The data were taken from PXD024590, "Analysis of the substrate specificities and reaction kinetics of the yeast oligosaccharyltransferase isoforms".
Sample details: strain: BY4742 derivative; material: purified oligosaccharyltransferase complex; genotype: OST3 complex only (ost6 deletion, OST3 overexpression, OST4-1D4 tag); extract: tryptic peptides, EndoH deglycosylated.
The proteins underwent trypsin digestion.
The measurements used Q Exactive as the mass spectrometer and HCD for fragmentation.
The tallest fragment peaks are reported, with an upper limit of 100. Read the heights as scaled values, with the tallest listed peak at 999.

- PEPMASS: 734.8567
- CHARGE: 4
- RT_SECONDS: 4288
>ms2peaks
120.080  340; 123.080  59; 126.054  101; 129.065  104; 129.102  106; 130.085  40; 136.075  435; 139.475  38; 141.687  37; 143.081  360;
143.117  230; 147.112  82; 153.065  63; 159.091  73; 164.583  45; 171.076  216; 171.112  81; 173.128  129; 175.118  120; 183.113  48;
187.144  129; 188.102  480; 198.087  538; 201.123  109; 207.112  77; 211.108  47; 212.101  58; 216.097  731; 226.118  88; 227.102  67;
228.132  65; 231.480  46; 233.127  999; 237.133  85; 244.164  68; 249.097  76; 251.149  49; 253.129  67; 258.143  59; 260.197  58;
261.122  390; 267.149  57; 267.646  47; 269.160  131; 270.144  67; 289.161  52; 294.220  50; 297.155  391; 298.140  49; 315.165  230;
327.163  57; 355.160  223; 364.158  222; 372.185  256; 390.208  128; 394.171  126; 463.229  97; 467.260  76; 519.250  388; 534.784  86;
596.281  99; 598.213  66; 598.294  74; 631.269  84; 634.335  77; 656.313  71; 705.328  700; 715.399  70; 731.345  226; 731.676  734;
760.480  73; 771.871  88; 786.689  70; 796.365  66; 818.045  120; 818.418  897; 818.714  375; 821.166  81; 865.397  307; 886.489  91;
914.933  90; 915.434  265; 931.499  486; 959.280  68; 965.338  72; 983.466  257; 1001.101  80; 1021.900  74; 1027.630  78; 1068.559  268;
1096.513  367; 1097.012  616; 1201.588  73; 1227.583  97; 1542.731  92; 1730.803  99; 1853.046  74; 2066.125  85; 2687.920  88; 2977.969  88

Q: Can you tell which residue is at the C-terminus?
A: R (arginine).

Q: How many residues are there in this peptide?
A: 25 amino acid residues.

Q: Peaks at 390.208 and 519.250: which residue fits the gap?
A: The separation is 129.042, consistent with glutamate (E) at residue mass 129.043.

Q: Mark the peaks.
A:
175.118	y1
289.161	y2
390.208	y3
519.250	y4
705.328	y5
818.418	y6
931.499	y7
1068.559	y8
534.784	y8++
865.397	y14++
914.933	y15++
983.466	y16++
1096.513	y18++
731.345	y18+++
818.045	y20+++
656.313	y22++++
216.097	b2
315.165	b3
372.185	b4
198.087	b2-H2O
297.155	b3-H2O
298.140	b3-NH3
355.160	b4-NH3
467.260	b5-H2O
188.102	a2
143.117	internal-GI-CO
171.112	internal-GI
173.128	internal-TV-CO
183.113	internal-TV-H2O
201.123	internal-TV
227.102	internal-PE
233.127	internal-PY-CO
237.133	internal-HV
251.149	internal-HL
258.143	internal-TVG
261.122	internal-PY
364.158	internal-PEH
463.229	internal-PEHV
136.075	imm Y
159.091	imm W
1097.012	y18++ isotope

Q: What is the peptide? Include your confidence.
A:
- NTVGIPYPEHVGMSEEQHLLWETNR [confident, 99%]